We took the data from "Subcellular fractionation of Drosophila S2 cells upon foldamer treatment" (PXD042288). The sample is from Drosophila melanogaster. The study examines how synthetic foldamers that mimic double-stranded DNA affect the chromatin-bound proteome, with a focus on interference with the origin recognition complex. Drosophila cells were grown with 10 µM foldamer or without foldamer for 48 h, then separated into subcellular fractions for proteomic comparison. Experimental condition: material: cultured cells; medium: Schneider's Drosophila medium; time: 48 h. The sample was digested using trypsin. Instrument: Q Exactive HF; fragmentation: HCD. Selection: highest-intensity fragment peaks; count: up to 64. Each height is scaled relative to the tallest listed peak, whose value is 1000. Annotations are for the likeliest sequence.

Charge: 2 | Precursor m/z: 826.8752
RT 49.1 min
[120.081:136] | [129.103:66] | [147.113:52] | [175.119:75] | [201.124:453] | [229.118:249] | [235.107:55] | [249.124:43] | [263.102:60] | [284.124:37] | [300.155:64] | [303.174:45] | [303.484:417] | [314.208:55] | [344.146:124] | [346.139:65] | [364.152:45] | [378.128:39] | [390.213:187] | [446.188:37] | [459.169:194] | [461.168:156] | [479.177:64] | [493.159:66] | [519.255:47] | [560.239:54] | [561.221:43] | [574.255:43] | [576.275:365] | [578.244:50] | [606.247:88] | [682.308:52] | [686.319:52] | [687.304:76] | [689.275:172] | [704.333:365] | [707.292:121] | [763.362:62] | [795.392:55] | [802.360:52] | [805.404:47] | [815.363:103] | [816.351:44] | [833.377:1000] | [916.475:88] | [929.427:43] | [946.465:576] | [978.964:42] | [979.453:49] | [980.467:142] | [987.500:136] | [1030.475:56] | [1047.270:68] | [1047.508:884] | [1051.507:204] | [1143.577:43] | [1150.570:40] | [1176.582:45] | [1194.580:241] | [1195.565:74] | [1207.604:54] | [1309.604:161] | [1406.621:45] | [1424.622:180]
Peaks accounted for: 175.12 -> y(1), 303.17 -> y(2), 390.21 -> y(3), 519.26 -> y(4), 576.28 -> y(5), 704.33 -> y(6), 833.38 -> y(7), 946.47 -> y(8), 1047.51 -> y(9), 1194.58 -> y(10), 1309.60 -> y(11), 1424.62 -> y(12), 229.12 -> b(2), 344.15 -> b(3), 459.17 -> b(4), 606.25 -> b(5), 707.29 -> b(6), 686.32 -> y(6)-H2O, 687.30 -> y(6)-NH3, 815.36 -> y(7)-H2O, 816.35 -> y(7)-NH3, 929.43 -> y(8)-NH3, 1030.48 -> y(9)-NH3, 1176.58 -> y(10)-H2O, 1406.62 -> y(12)-H2O, 689.28 -> b(6)-H2O, 802.36 -> b(7)-H2O, 201.12 -> a(2), 578.24 -> a(5), 235.11 -> int(DF-CO), 249.12 -> int(FT), 263.10 -> int(DF), 346.14 -> int(DFT-H2O), 364.15 -> int(DFT), 378.13 -> int(DDF), 479.18 -> int(DDFT), 120.08 -> Imm-F
Best hit: DLDDFTIEQGESQR 99%
Elemental formula: C68H105N19O29; Calculated mass: 1651.7326 Da; Precursor mass error: +2.0 ppm; Explained intensity: 75%; Cleavages seen: 12 of 13; Observed mass: 1651.736 Da; Stretches of unproven order: D1-L2